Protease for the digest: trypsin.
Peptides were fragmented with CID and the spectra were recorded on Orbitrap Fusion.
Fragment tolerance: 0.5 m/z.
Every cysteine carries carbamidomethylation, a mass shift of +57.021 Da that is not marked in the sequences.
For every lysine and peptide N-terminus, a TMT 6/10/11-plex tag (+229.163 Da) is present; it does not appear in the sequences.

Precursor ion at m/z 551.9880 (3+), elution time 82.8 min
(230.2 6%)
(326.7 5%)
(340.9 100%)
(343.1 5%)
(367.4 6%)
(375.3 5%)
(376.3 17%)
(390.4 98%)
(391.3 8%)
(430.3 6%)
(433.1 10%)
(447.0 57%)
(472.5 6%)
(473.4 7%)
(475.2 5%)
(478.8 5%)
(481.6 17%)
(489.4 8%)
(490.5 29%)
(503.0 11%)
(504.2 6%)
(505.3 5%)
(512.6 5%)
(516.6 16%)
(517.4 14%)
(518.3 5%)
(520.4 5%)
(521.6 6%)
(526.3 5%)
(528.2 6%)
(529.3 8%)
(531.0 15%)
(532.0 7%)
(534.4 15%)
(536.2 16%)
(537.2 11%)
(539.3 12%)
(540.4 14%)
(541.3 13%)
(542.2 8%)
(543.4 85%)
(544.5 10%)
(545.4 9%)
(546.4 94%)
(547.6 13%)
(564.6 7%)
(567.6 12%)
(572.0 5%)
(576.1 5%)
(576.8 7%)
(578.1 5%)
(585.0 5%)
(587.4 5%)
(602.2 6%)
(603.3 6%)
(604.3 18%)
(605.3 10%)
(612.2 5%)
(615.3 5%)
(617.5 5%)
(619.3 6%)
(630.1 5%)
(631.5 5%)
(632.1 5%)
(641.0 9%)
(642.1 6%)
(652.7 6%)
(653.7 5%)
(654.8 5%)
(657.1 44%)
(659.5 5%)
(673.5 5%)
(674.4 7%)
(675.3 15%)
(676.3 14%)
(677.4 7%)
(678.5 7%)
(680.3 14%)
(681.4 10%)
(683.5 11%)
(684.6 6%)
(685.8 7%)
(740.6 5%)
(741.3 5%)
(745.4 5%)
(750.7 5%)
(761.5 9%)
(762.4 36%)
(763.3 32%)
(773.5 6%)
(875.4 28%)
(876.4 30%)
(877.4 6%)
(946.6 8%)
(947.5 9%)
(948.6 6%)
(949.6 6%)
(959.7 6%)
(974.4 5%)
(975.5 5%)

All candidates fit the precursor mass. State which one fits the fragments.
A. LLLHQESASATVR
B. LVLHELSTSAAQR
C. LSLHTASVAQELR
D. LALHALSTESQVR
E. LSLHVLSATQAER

E. Matched b and y fragment ions: 8 for A, 7 for B, 11 for C, 4 for D and 19 for E.

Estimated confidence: near certain
Ions assigned:
b4++: 340.9
b5++: 390.4
b3: 543.4
b6++: 447.0
y7: 762.4
b7++: 490.5
y8: 875.4
y5: 604.3
y6: 675.3
b4: 680.3
b3 isotope: 544.5
b5-H2O: 761.5
b2: 430.3